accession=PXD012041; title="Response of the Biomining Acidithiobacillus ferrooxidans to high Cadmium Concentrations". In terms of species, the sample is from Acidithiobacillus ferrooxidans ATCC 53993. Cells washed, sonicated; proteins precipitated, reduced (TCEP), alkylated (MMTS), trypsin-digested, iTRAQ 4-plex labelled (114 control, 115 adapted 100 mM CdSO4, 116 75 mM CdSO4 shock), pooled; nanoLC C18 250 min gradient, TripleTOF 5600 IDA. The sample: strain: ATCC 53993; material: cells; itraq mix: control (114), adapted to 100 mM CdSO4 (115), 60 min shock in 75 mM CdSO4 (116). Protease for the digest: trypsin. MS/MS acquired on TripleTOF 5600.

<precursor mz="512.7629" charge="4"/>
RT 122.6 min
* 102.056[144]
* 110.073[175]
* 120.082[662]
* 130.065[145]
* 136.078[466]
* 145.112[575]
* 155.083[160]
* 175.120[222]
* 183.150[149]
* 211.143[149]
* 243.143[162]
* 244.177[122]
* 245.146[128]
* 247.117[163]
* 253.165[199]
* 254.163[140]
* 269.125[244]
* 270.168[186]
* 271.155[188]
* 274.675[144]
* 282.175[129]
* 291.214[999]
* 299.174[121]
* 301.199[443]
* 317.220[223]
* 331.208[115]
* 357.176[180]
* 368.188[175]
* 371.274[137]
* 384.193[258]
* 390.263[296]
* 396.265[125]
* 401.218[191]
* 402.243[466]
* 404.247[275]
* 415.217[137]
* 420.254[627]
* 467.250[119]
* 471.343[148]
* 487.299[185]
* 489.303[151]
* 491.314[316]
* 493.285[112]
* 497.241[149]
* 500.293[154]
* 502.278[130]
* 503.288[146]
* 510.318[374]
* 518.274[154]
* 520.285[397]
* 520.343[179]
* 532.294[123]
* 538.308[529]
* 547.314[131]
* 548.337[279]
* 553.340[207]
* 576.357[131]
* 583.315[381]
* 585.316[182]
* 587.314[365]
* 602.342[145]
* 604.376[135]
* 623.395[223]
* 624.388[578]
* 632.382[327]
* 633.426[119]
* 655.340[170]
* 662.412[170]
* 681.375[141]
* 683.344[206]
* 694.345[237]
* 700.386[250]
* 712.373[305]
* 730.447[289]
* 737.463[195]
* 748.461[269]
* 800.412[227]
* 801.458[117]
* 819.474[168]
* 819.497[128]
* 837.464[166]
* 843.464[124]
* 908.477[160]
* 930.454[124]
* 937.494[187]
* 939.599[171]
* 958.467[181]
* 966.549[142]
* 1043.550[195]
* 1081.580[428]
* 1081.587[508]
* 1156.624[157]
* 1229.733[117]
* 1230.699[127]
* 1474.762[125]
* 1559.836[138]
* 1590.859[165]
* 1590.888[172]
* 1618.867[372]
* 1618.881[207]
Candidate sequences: {"(itraq4)-VFEYFGPGVAHLSVPER": "confident, 99%"}
PTMs: an iTRAQ 4-plex tag on the N-terminus | Calculated monoisotopic mass: 2047.0649 Da | Mass error: -20.7 ppm | Matched intensity: 18% | Cleavages seen: 9 of 16 | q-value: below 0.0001 | Protein's organism: Acidithiobacillus ferrooxidans | Order taken from the database: F2-E3, F5-V9, S13-V14, P15-E16
Marked peaks: 120.082 imm(F); 136.078 imm(Y); 520.285 b3+; 587.314 y5+; 384.193 y3-NH3+; 700.386 y6+; 175.120 y1+; 683.344 b4+; 401.218 y3+; 937.494 b16++; 110.073 imm(H); 837.464 y7+; 908.477 y8+; 102.056 imm(E); 502.278 b3-H2O+; 244.177 b1+